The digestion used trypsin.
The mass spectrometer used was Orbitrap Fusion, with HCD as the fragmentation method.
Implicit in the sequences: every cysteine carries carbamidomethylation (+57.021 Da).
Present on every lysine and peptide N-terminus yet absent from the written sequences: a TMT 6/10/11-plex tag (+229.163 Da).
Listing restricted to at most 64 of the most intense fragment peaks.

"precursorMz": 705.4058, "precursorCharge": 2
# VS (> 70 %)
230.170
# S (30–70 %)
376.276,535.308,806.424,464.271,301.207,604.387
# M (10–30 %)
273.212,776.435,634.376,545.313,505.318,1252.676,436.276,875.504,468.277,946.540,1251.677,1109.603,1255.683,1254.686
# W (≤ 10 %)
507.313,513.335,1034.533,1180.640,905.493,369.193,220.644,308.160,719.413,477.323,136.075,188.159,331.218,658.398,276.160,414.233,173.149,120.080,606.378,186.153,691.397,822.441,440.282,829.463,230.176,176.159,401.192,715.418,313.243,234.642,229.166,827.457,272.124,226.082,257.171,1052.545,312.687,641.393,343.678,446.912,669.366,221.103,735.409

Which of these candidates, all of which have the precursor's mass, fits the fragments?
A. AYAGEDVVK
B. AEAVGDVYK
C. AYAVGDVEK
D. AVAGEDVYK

C

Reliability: 99%
Fragment ions:
intact tag 230.170
y1 376.276
b3 535.308
b6 806.424
b2 464.271
b1 301.207
y3 604.387
a1 273.212
y5 776.435
b4 634.376
y2 505.318
a2 436.276
y6 875.504
y7 946.540
y8 1109.603
a3 507.313
b8 1034.533
b7 905.493
y4 719.413
Y immonium 136.075
a4 606.378
b5 691.397
int VGD 272.124